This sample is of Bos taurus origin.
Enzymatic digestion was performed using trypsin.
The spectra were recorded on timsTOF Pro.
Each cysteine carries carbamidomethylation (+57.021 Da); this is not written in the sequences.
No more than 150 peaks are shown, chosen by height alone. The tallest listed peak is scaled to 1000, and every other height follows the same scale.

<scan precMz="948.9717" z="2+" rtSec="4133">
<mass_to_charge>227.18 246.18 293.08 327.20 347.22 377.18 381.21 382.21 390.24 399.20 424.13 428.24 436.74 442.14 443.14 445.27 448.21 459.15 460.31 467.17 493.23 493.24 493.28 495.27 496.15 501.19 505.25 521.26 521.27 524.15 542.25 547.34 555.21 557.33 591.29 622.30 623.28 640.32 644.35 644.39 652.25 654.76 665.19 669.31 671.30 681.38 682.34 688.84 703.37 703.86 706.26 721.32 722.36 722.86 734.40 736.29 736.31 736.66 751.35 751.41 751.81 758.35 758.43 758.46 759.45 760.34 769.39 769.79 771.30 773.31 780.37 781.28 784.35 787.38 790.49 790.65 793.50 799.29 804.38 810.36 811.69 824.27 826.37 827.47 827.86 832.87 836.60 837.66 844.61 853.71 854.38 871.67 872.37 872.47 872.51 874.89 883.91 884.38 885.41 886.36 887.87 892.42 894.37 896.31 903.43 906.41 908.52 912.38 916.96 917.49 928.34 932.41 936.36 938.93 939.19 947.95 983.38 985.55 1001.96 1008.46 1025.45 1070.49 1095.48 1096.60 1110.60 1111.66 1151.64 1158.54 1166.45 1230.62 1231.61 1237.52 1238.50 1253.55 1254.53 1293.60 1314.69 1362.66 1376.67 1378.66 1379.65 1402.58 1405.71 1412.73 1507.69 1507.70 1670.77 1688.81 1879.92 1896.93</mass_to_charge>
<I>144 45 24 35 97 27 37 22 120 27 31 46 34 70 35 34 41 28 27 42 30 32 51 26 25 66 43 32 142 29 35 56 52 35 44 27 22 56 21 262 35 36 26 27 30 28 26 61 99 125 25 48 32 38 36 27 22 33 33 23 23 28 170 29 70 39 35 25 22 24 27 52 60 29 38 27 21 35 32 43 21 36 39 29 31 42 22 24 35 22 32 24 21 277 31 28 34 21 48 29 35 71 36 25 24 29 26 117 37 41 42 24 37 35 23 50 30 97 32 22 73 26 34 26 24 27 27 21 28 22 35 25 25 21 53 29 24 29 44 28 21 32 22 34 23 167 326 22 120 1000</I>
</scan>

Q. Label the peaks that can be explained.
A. 246.18 y2+; 347.22 y3+; 460.31 y4+; 547.34 y5+; 644.39 y6+; 758.43 y7+; 872.47 y8+; 436.74 y8++; 985.55 y9+; 493.28 y9++; 1376.67 y12+; 688.84 y12++; 1507.70 y13+; 1670.77 y14+; 892.42 y15++; 227.18 b2+; 390.24 b3+; 521.27 b4+; 912.38 b7+; 1025.45 b8+; 1253.55 b10+; 1096.60 y10-H2O+; 883.91 y15-NH3++; 894.37 b7-H2O+; 884.38 a7+; 916.96 p-CH4SO++; 1896.93 p+

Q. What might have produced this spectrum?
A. ILYMM(+15.99)DEINNPSLTVK [99%]

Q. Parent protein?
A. Cytochrome c oxidase subunit 2 (MT-CO2, P68530), residues 83 to 98 (shared; other genes: 2).